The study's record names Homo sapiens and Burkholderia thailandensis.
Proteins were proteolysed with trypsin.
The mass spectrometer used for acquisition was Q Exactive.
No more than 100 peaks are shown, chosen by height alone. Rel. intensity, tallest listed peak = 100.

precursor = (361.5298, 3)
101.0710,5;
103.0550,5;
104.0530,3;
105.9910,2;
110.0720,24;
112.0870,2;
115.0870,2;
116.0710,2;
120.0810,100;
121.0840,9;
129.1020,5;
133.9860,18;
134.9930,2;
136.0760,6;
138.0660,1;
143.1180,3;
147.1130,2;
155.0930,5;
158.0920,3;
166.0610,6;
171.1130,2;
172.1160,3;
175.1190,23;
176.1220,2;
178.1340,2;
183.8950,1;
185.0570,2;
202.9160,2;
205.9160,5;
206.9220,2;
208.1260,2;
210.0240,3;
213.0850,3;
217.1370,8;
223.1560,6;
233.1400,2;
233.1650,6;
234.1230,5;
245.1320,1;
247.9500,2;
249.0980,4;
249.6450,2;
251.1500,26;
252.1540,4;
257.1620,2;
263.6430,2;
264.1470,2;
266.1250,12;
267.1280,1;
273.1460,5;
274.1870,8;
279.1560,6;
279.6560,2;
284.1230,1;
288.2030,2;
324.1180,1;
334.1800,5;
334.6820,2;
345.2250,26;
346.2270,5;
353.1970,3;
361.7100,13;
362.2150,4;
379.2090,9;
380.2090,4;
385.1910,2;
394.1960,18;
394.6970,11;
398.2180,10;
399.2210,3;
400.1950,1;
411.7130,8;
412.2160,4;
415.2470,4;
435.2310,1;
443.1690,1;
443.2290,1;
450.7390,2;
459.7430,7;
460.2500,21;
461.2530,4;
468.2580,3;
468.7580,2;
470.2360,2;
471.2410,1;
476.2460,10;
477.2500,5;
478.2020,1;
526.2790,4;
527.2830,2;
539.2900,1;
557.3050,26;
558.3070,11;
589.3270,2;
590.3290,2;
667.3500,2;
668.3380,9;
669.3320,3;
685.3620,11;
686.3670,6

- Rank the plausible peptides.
  * FLHQPDAVR	99%

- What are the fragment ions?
  101.0710 -> Imm-Q; 110.0720 -> Imm-H; 112.0870 -> Imm-R-NH3; 120.0810 -> Imm-F; 121.0840 -> Imm-F M+1; 143.1180 -> internal AV-CO; 158.0920 -> y1-NH3; 171.1130 -> internal AV; 175.1190 -> y1; 176.1220 -> y1 M+1; 213.0850 -> internal PD; 223.1560 -> internal LH-CO; 233.1650 -> a2; 251.1500 -> internal LH; 252.1540 -> internal LH M+1; 257.1620 -> y2-NH3; 263.6430 -> b4^2; 264.1470 -> b4^2 M+1; 266.1250 -> internal HQ; 267.1280 -> internal HQ M+1; 274.1870 -> y2; 279.1560 -> y5^2; 279.6560 -> y5^2 M+1; 284.1230 -> internal PDA; 334.1800 -> y6-H2O^2; 334.6820 -> y6-H2O^2 M+1; 345.2250 -> y3; 346.2270 -> y3 M+1; 379.2090 -> internal LHQ; 380.2090 -> internal LHQ M+1; 398.2180 -> b3; 399.2210 -> b3 M+1; 411.7130 -> y7^2; 412.2160 -> y7^2 M+1; 443.2290 -> y4-NH3; 459.7430 -> y8-NH3^2; 460.2500 -> y4; 461.2530 -> y4 M+1; 468.2580 -> y8^2; 468.7580 -> y8^2 M+1; 478.2020 -> internal HQPD; 526.2790 -> b4; 527.2830 -> b4 M+1; 539.2900 -> y5-H2O; 557.3050 -> y5; 558.3070 -> y5 M+1; 667.3500 -> y6-H2O; 668.3380 -> y6-NH3; 685.3620 -> y6; 686.3670 -> y6 M+1

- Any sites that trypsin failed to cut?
  Count: 0.

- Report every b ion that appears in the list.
  b3 and b4.